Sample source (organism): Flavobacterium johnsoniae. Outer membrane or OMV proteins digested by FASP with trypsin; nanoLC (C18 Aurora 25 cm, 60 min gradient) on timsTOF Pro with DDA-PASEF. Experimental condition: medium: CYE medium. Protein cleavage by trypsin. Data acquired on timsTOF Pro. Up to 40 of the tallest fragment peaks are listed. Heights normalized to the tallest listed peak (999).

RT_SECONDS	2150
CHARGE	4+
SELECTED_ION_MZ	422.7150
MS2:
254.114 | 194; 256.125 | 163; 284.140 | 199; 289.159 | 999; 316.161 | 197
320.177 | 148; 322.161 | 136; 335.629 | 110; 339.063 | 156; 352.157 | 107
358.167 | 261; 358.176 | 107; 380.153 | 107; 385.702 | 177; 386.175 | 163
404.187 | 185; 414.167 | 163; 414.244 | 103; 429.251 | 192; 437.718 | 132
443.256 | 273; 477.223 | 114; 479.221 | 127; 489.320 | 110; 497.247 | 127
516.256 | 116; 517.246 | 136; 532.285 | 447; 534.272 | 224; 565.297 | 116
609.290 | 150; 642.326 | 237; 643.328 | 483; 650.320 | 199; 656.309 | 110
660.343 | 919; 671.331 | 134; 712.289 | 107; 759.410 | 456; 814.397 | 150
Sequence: GKDGIN(-17.03)VFDVQKDNR
How sure: 70%
Next best: none of these [30%]
Ion assignments:
289.159,y2
322.161,y5-NH3++
358.176,b4
386.175,y3-H2O
404.187,y3
437.718,y7++
532.285,y4
609.290,y10++
642.326,y5-H2O
643.328,y5-NH3
650.320,b7-NH3
660.343,y5
759.410,y6
814.397,b8